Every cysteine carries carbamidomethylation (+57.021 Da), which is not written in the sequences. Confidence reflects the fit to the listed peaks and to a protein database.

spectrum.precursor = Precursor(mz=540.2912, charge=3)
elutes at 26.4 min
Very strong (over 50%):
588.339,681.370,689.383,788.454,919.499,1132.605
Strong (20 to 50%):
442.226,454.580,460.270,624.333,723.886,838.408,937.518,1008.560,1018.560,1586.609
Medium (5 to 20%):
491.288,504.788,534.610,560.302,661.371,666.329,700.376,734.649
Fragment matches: 491.288 is y4, 588.339 is y5, 689.383 is y6, 788.454 is y7, 919.499 is y8, 1018.560 is y9, 1132.605 is y10, 723.886 is y13++, 700.376 is b7, 534.610 is precursor-NH3+++
Match: ATSNLNVMVTPTDKK
Confidence: almost certain, 99%
Modified residues: none
Monoisotopic mass: 1617.8396 Da
Explained intensity: 59%
Bonds covered: 8 of 14
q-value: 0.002
Source protein: Oxygen-evolving enhancer protein 2-1, chloroplastic (PSBP1, Q42029)
Location: 132-146
Taxon: Arabidopsis thaliana
Residues the ladder does not order: A1-T2, S3-L5, T12-K15

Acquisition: Sample source (organism): Arabidopsis thaliana. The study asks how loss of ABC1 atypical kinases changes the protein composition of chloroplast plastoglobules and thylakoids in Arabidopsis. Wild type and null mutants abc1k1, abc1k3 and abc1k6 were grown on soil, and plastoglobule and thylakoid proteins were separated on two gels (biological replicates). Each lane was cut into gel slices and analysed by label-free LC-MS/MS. Sample conditions: strain: Col-0; time: 2.5 weeks growth; medium: soil, 16 hour photoperiod. Cleavage enzyme: trypsin. MS instrument: Q Exactive.